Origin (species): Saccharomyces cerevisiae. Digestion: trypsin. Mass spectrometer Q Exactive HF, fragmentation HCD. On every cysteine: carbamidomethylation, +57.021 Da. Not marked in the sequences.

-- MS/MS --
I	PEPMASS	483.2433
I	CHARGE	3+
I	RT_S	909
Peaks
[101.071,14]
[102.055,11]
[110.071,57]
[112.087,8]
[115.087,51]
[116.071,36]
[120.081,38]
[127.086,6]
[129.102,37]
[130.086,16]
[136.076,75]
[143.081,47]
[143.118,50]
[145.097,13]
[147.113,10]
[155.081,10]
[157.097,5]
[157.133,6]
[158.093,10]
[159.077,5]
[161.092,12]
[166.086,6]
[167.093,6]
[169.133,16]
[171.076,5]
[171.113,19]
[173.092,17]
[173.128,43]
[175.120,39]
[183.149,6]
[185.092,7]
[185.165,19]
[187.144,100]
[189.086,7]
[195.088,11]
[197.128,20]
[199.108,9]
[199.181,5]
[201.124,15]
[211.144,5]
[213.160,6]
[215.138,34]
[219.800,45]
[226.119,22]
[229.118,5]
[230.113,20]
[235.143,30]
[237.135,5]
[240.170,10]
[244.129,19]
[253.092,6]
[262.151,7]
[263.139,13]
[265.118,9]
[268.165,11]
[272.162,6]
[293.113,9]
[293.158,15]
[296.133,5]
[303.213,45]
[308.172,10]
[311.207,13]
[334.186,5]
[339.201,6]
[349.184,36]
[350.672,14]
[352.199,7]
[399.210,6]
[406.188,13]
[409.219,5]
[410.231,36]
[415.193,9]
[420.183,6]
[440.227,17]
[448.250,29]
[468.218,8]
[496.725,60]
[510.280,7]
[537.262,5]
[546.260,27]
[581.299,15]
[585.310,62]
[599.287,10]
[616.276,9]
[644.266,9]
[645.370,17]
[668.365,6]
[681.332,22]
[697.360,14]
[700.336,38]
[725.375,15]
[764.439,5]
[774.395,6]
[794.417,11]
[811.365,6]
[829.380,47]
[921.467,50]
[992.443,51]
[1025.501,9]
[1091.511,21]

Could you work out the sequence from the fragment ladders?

The precursor is at m/z 483.2433, its charge is 3+, and its neutral mass is 1446.708 Da.

y-ion series, C-terminus onward, starting at 19.018 (water plus a proton):
y1 175.120: +156.102 = R
y2 262.151: +87.031 = S
y3 349.184: +87.033 = S
y4 448.250: +99.066 = V
y5 585.310: +137.060 = H
y6 700.336: +115.026 = D
y7 829.380: +129.044 = E
y8 992.443: +163.063 = Y
y9 1091.511: +99.068 = V
From the last y ion up to MH+: 356.20 = unidentified residues

Beginning at a proton (1.007), read the b ions from the N-terminus:
b2 143.081: +142.074 = maybe A + A
b3 244.129: +101.048 = T

From b 244.129, y 1091.511 and the neutral mass: 113.08 = L/I

Result: [142.074 Da]TLVYEDHVSSR, incomplete where a mass is shown. Leu and Ile weigh the same, so both are written L.

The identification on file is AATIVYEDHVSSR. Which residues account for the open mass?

142.074: AA, 142.074 by calculation
Whole peptide: calculated 1446.710 Da, measured 1446.708.

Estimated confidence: confident, 99%
Peak assignments:
immonium E: 102.06
immonium H: 110.07
immonium R-NH3: 112.09
a2: 115.09
immonium Y: 136.08
b2: 143.08
y1-NH3: 158.09
y1: 175.12
b3-H2O: 226.12
b3: 244.13
y2: 262.15
y5^2: 293.16
b4-H2O: 339.20
y3: 349.18
y6^2: 350.67
y7-H2O^2: 406.19
y7^2: 415.19
y4: 448.25
y8^2: 496.73
y9^2: 546.26
y5: 585.31
y6: 700.34
y7-H2O: 811.37
y7: 829.38
y8: 992.44
y9: 1091.51